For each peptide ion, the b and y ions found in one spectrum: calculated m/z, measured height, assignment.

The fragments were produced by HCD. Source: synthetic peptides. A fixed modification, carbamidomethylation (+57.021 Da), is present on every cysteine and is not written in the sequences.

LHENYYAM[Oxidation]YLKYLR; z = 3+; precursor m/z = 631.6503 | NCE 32
175.119 19 "y1"
251.150 100 "b2"
288.203 11 "y2"
290.184 4 "y4^2"
346.726 7 "y5^2"
380.193 24 "b3"
410.685 2 "b6^2"
428.258 8 "y6^2"
446.203 2 "b7^2"
451.266 45 "y3"
494.236 2 "b4"
501.776 8 "y7^2"
537.294 16 "y8^2"
579.361 66 "y4"
618.826 20 "y9^2"
657.299 21 "b5"
692.445 42 "y5"
700.358 15 "y10^2"
757.379 26 "y11^2"
820.362 11 "b6"
821.900 42 "y12^2"
855.509 42 "y6"
890.430 7 "y13^2"
891.400 18 "b7"
1002.544 13 "y7"
1038.435 8 "b8"
1073.581 19 "y8"
1201.498 4 "b9"
1236.645 11 "y9"

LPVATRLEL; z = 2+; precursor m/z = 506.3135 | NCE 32
132.102 8 "y1"
211.144 18 "b2"
310.213 3 "b3"
440.766 2 "b8^2"
449.771 71 "y8^2"
530.330 2 "y4"
631.377 16 "y5"
638.398 2 "b6"
702.414 100 "y6"
801.483 79 "y7"
898.536 32 "y8"

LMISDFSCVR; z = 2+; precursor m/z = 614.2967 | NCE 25
175.119 3 "y1"
245.132 77 "b2"
274.187 2 "y2"
358.216 11 "b3"
434.218 5 "y3"
445.248 4 "b4"
492.234 20 "y8^2"
521.250 13 "y4"
557.755 6 "y9^2"
560.275 3 "b5"
668.318 19 "y5"
707.343 1 "b6"
783.345 26 "y6"
870.377 100 "y7"
983.461 98 "y8"
1114.502 9 "y9"

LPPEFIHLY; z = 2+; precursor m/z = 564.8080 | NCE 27
182.081 2 "y1"
211.144 25 "b2"
295.165 5 "y2"
417.729 12 "b7^2"
432.224 7 "y3"
459.740 12 "y7^2"
474.271 2 "b8^2"
508.266 100 "y8^2"
545.308 1 "y4"
584.308 1 "b5"
692.377 3 "y5"
821.419 2 "y6"
834.451 3 "b7"
918.472 79 "y7"
1015.525 6 "y8"

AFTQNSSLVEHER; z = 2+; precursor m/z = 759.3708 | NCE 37
175.119 45 "y1"
219.113 57 "b2"
304.162 21 "y2"
320.160 13 "b3"
391.711 3 "y6^2"
441.220 68 "y3"
478.743 2 "y8^2"
535.765 1 "y9^2"
562.262 2 "b5"
570.263 66 "y4"
650.318 3 "y11^2"
669.331 59 "y5"
782.416 41 "y6"
869.448 67 "y7"
956.480 78 "y8"
1070.522 100 "y9"
1198.581 25 "y10"
1299.629 23 "y11"

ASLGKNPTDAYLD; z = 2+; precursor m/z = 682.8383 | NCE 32
134.045 5 "y1"
159.076 14 "b2"
247.129 91 "y2"
272.160 2 "b3"
329.182 5 "b4"
385.214 2 "b8^2"
410.192 5 "y3"
442.727 33 "b9^2"
457.277 8 "b5"
478.246 25 "b10^2"
559.777 6 "b11^2"
571.320 26 "b6"
769.420 6 "b8"
794.357 3 "y7"
884.447 21 "b9"
955.484 100 "b10"
1036.495 3 "y9"
1093.516 8 "y10"
1118.548 63 "b11"
1206.600 3 "y11"

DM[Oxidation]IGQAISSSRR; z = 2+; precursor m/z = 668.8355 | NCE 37
175.119 100 "y1"
263.070 86 "b2"
331.220 6 "y2"
376.154 11 "b3"
388.722 17 "y7^2"
452.752 11 "y8^2"
481.262 33 "y9^2"
505.284 6 "y4"
537.804 42 "y10^2"
592.316 22 "y5"
611.322 28 "y11^2"
632.271 8 "b6"
705.400 17 "y6"
776.437 19 "y7"
904.496 14 "y8"
961.517 36 "y9"
1074.601 8 "y10"

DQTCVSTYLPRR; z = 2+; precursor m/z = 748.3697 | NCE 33
175.119 21 "y1"
244.093 21 "b2"
345.140 6 "b3"
428.273 11 "y3"
446.754 2 "y7^2"
496.288 3 "y8^2"
505.171 3 "b4"
541.357 3 "y4"
576.303 6 "y9^2"
604.240 3 "b5"
626.827 14 "y10^2"
690.856 100 "y11^2"
704.420 4 "y5"
805.468 4 "y6"
892.500 13 "y7"
991.568 4 "y8"
1151.599 4 "y9"
1252.647 4 "y10"
1321.620 7 "b11"

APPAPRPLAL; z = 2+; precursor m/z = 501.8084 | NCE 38
132.102 7 "y1"
169.097 16 "b2"
203.139 1 "y2"
266.150 4 "b3"
413.276 5 "y4"
417.763 4 "y8^2"
466.290 6 "y9^2"
666.430 24 "y6"
737.467 10 "y7"
834.520 100 "y8"
931.572 1 "y9"

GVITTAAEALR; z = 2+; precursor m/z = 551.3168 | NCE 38
157.097 42 "b2"
175.119 49 "y1"
270.181 21 "b3"
280.164 5 "y5^2"
288.203 9 "y2"
359.240 40 "y3"
371.229 9 "b4"
488.283 18 "y4"
559.320 48 "y5"
630.357 59 "y6"
731.405 72 "y7"
814.430 5 "b9"
832.452 100 "y8"
927.515 3 "b10"
945.536 21 "y9"

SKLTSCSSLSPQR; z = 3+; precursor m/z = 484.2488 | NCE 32
175.119 18 "y1"
200.619 13 "y3^2"
216.134 9 "b2"
244.135 9 "y4^2"
303.178 7 "y2"
329.218 3 "b3"
339.168 2 "b6^2"
400.230 72 "y3"
430.266 8 "b4"
487.262 100 "y4"
517.298 5 "b5"
600.346 40 "y5"
677.329 12 "b6"
687.378 25 "y6"
764.361 5 "b7"
774.410 15 "y7"
851.393 11 "b8"
964.477 6 "b9"

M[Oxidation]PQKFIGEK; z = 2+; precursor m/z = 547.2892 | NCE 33
147.113 100 "y1"
245.095 11 "b2"
276.155 15 "y2"
333.177 81 "y3"
373.154 11 "b3"
446.261 36 "y4"
473.771 78 "y8^2"
593.329 72 "y5"
648.317 9 "b5"
721.424 55 "y6"
761.401 17 "b6"
818.423 6 "b7"
849.483 38 "y7"
946.536 47 "y8"

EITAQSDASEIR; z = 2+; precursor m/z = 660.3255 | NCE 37
175.119 41 "y1"
243.134 43 "b2"
288.203 73 "y2"
344.182 15 "b3"
415.219 3 "b4"
417.246 12 "y3"
453.220 1 "y8^2"
504.278 28 "y4"
575.315 98 "y5"
690.342 33 "y6"
777.374 100 "y7"
905.432 55 "y8"
976.469 45 "y9"
1077.517 56 "y10"

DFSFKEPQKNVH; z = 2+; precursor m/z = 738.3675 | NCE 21
156.077 100 "y1"
255.145 14 "y2"
263.103 6 "b2"
350.135 10 "b3"
369.188 14 "y3"
497.203 6 "b4"
497.283 4 "y4"
563.804 17 "y9^2"
607.320 28 "y10^2"
611.299 4 "b10^2"
625.298 8 "b5"
660.833 29 "b11^2"
680.854 70 "y11^2"
722.394 54 "y6"
754.341 41 "b6"
851.437 22 "y7"
979.532 12 "y8"
1107.547 11 "b9"
1320.658 42 "b11"